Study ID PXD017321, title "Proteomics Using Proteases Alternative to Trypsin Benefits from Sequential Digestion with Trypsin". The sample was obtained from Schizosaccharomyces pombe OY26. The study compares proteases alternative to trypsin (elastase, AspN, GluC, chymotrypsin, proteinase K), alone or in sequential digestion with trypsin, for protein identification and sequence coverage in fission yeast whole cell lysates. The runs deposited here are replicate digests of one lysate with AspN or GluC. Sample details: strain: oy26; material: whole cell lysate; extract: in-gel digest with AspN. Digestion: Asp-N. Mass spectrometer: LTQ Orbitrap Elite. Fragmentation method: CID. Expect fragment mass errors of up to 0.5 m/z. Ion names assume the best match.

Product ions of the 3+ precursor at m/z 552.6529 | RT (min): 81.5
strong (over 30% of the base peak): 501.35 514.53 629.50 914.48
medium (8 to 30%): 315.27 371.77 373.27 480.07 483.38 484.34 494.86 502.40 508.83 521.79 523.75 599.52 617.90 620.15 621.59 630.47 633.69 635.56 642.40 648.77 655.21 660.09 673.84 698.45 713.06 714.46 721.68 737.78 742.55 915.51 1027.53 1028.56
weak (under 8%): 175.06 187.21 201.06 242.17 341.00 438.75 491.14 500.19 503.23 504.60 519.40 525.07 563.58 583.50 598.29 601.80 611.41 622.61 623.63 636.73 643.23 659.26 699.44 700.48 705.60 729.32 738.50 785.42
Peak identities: y(1) 175.06, y(3) 373.27, y(4) 501.35, y(5) 629.50, y(5)^2 315.27, y(6) 742.55, y(6)^2 371.77, y(8)^2 480.07, y(12)^2 721.68, b(4) 500.19, b(6) 698.45, b(7) 785.42, b(8) 914.48, b(9) 1027.53, b(11)^2 642.40, b(13)^3 494.86, y(4)-18 483.38, y(4)-17 484.34, y(5)-18 611.41, b(9)^2 or y(13)^3 514.53, y(4) iso1 502.40, y(5) iso1 630.47, b(6) iso1 699.44, b(8) iso1 915.51, b(9) iso1 1028.56
ID: DVERVVSEIKQVVR
Reliability: 99%
Molecular formula: C71H126N22O23
Error: +0.2 ppm
Bond coverage: 9 of 13
Species: Schizosaccharomyces pombe